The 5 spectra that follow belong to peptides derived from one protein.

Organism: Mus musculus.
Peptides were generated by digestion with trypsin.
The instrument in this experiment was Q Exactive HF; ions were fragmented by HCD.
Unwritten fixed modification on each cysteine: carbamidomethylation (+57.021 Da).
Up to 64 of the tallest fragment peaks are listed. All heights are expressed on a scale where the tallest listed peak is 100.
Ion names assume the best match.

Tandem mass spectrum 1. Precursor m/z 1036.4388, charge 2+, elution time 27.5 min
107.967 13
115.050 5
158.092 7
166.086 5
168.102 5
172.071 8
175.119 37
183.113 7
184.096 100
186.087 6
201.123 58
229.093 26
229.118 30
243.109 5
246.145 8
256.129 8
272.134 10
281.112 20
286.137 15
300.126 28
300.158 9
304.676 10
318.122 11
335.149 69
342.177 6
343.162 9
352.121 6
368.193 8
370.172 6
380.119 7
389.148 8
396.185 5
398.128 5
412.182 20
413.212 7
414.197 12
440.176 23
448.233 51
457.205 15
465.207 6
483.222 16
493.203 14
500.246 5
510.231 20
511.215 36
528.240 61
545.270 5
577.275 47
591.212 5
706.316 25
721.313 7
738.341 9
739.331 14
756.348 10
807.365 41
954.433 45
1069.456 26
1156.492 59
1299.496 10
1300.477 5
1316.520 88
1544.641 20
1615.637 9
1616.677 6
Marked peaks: 175.119 y1 +R; 335.149 y2 +C; 448.233 y3 +I; 577.275 y4 +E; 706.316 y5 +E; 807.365 y6 +T; 954.433 y7 +F; 1069.456 y8 +D; 1156.492 y9 +S; 1316.520 y10 +C; 1544.641 y11 +K(+100.02); 229.118 b2 +DL; 286.137 b3 +G; 343.162 b4 +G; 457.205 b5 +N; 528.240 b6 +A; 756.348 b7 +K(+100.02); 158.092 y1-NH3; 318.122 y2-NH3; 1299.496 y10-NH3; 440.176 b5-NH3; 510.231 b6-H2O; 511.215 b6-NH3; 738.341 b7-H2O; 739.331 b7-NH3; 493.203 b9-H2O²⁺; 201.123 a2; 500.246 a6; 115.050 internal GG; 172.071 internal GN; 186.087 internal NA; 229.093 internal GGN; 243.109 internal GNA; 342.177 internal LGGN; 389.148 internal K(+100.02)C; 414.197 internal NAK(+100.02)
Interpretation: DLGGNAK(+100.02)CSDFTEEICR
Match confidence: 99%

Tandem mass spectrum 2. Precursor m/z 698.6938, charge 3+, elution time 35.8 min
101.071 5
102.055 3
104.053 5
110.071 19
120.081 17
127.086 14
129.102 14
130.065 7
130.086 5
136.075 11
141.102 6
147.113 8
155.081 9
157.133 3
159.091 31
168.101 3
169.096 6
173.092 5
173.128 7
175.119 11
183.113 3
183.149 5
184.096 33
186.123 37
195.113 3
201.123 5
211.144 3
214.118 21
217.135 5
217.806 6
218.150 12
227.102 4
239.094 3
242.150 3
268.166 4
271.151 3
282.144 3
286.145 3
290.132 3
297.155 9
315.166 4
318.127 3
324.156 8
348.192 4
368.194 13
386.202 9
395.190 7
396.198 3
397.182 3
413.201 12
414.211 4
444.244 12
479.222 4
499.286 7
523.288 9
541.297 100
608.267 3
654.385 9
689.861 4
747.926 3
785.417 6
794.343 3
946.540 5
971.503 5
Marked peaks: 147.113 y1 +K; 218.150 y2 +A; 444.244 y4 +PE; 541.297 y5 +P; 271.151 y5²⁺; 654.385 y6 +I; 785.417 y7 +M; 971.503 y8 +W; 214.118 b2 +NV; 315.166 b3 +T; 386.202 b4 +A; 499.286 b5 +I; 129.102 y1-H2O; 130.086 y1-NH3; 201.123 y2-NH3; 523.288 y5-H2O; 297.155 b3-H2O; 368.194 b4-H2O; 186.123 a2; 127.086 internal GP-CO; 155.081 internal GP; 173.092 internal TA; 183.149 internal IP-CO; 195.113 internal PP; 211.144 internal IP; 227.102 internal PE; 242.150 internal IQ; 290.132 internal WM-CO; 318.127 internal WM; 324.156 internal PPE; 395.190 internal PPEA; 101.071 immonium Q; 102.055 immonium E; 104.053 immonium M; 159.091 immonium W
Interpretation: NVTAIQGPGGK(+100.02)WMIPPEAK
Match confidence: 99%

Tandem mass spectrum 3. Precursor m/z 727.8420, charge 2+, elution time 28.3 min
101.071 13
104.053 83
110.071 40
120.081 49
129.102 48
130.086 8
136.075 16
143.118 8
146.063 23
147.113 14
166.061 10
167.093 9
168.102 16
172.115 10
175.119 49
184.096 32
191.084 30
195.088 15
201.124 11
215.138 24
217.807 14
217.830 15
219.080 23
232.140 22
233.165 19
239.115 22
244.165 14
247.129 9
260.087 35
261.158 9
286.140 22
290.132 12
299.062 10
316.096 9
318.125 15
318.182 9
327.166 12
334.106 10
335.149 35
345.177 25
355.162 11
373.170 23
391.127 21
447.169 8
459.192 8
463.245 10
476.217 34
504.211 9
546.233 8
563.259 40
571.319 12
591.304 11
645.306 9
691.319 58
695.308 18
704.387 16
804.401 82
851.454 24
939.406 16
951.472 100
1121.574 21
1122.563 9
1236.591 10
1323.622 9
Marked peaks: 175.119 y1 +R; 335.149 y2 +C; 563.259 y3 +K(+100.02); 691.319 y4 +Q; 804.401 y5 +L; 951.472 y6 +F; 1121.574 y8 +GL; 1236.591 y9 +D; 1323.622 y10 +S; 219.080 b2 +MS; 334.106 b3 +D; 391.127 b4 +G; 504.211 b5 +L; 318.125 y2-NH3; 546.233 y3-NH3; 316.096 b3-H2O; 191.084 a2; 476.217 a5; 233.165 internal LF-CO; 260.087 internal SDG; 261.158 internal LF; 286.140 internal DGL; 318.182 internal GLF; 373.170 internal SDGL; 101.071 immonium Q; 104.053 immonium M; 120.081 immonium F
Interpretation: MSDGLFLQK(+100.02)CR
Match confidence: 99%

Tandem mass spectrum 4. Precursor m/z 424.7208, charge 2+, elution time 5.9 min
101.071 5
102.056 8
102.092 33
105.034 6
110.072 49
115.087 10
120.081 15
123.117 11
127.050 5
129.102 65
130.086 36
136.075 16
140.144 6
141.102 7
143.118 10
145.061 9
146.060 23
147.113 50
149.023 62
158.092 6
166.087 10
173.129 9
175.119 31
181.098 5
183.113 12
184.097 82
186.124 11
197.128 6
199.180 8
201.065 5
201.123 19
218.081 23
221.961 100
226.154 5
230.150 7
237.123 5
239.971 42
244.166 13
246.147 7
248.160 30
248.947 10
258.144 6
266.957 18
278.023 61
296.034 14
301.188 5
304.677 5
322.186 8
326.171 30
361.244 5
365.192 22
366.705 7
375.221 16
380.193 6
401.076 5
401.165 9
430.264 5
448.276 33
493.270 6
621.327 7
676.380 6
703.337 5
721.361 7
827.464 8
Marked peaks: 147.113 y1 +K; 248.160 y2 +T; 361.244 y3 +L; 448.276 y4 +S; 676.380 y5 +K(+100.02); 401.165 b3 +DGK(+100.02); 129.102 y1-H2O; 130.086 y1-NH3; 230.150 y2-H2O; 430.264 y4-H2O; 145.061 a2
Interpretation: DGK(+100.02)SLTK
Match confidence: 99%

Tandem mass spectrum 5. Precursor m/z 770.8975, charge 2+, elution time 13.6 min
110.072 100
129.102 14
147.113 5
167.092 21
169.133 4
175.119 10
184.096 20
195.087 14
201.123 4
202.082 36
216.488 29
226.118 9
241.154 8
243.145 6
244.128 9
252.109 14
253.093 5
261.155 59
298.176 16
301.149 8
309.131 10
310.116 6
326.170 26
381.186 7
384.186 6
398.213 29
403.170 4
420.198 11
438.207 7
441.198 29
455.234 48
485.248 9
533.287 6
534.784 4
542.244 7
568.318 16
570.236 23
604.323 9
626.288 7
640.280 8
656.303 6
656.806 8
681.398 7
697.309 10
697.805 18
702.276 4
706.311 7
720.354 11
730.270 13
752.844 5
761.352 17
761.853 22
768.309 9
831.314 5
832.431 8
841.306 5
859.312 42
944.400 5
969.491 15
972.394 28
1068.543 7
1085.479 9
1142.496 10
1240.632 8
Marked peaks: 175.119 y1 +R; 533.287 y4 +NIM; 604.323 y5 +A; 832.431 y6 +K(+100.02); 969.491 y7 +H; 485.248 y7²⁺; 534.784 y8²⁺ +V; 1240.632 y10 +TA; 202.082 b2 +SN; 301.149 b3 +V; 384.186 b4-H2O; 110.072 immonium H
Interpretation: SNVTAVHK(+100.02)ANIMR
Match confidence: 99%

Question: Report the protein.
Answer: Isocitrate dehydrogenase [NAD] subunit alpha, mitochondrial (Idh3a, Q9D6R2).

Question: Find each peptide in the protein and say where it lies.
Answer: NVTAIQGPGGKWMIPPEAK (67-85), SNVTAVHKANIMR (193-205), MSDGLFLQKCR (206-216), DGKSLTK (337-343), DLGGNAKCSDFTEEICR (344-360).

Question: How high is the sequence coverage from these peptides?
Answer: Coverage by residue: 67 of 366 (18%).